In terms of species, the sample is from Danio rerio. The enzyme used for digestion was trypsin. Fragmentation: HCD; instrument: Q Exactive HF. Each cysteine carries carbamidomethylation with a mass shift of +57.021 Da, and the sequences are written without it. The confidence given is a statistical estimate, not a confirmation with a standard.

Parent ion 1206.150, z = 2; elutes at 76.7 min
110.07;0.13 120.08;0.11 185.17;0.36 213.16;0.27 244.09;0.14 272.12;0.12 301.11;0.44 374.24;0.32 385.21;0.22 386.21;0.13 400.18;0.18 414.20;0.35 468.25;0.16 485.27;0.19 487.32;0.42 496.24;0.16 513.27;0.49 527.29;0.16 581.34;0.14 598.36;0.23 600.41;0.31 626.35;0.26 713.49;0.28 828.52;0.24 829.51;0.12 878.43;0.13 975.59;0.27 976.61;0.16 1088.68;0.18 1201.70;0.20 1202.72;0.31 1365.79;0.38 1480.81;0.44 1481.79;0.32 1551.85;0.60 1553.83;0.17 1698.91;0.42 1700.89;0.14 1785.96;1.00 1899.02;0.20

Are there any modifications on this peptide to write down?
None.

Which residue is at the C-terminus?
Lysine, symbol K.

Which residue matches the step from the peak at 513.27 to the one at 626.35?
Delta = 113.08; match: leucine or isoleucine (L/I) (residue mass 113.08).

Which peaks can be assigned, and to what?
374.24	y3+ +NLK
487.32	y4+ +L
600.41	y5+ +L
713.49	y6+ +L
828.52	y7+ +D
975.59	y8+ +F
1088.68	y9+ +L
1202.72	y10+ +N
1365.79	y11+ +Y
1480.81	y12+ +D
1551.85	y13+ +A
1698.91	y14+ +F
1785.96	y15+ +S
1899.02	y16+ +I
213.16	b2+ +LV
385.21	b4+ +GD
513.27	b5+ +Q
626.35	b6+ +I
496.24	b5-NH3+
185.17	a2+
485.27	a5+
598.36	a6+
244.09	int(DQ)
272.12	int(VGD)
301.11	int(GDQ)
400.18	int(VGDQ)
414.20	int(GDQI)
120.08	imm. F

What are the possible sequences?
LVGDQISFADYNLFDLLLNLK
Est. probability: 99%

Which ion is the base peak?
At m/z 1785.96 the ion is y15+, which denotes the last 15 residues (SFADYNLFDLLLNLK), charge 1+.

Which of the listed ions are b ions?
b2, b4, b5 and b6.

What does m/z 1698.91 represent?
m/z 1698.91 is labelled y14+, which refers to the last 14 residues (FADYNLFDLLLNLK), charge 1+.

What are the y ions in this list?
y3, y4, y5, y6, y7, y8, y9, y10, y11, y12, y13, y14, y15 and y16.